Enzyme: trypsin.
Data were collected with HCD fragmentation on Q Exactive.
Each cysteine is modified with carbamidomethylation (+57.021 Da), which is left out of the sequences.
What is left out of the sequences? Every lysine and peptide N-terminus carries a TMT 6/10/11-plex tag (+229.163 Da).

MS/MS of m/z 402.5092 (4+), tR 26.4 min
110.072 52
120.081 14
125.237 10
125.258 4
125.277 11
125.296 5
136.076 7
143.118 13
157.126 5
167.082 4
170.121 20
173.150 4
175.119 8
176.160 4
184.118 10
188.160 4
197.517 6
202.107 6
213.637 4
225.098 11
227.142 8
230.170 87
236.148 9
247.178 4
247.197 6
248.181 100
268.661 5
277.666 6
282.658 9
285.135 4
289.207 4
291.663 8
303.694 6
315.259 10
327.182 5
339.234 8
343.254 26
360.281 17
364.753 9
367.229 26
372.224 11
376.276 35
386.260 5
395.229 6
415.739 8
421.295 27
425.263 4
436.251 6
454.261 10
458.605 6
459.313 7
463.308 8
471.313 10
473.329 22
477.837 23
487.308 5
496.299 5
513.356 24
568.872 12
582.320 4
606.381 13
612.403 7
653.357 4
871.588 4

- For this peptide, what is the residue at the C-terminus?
  Lysine (K)

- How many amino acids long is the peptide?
  Residue count: 10.

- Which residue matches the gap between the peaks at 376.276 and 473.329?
  A difference of 97.053 is observed; it matches proline (P), residue mass 97.053.

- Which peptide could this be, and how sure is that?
  HSQALLVRPK (confidence 0.99)

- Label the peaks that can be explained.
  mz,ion
376.276,y1
473.329,y2
364.753,y4++
421.295,y5++
477.837,y6++
513.356,y7++
367.229,b1
184.118,b1++
454.261,b2
582.320,b3
291.663,b3++
653.357,b4
327.182,b4++
612.403,y3-NH3
568.872,y8-NH3++
436.251,b2-H2O
282.658,b3-H2O++
339.234,a1
110.072,imm H
230.170,cleaved tag

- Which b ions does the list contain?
  b1, b2, b3 and b4.

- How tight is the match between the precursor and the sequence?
  Compared with the calculated m/z (402.5094), the error amounts to -0.5 ppm.

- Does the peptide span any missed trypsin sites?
  None present.

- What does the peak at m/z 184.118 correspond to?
  The peak at m/z 184.118 belongs to b1++, i.e. the first residue (H), charge 2+.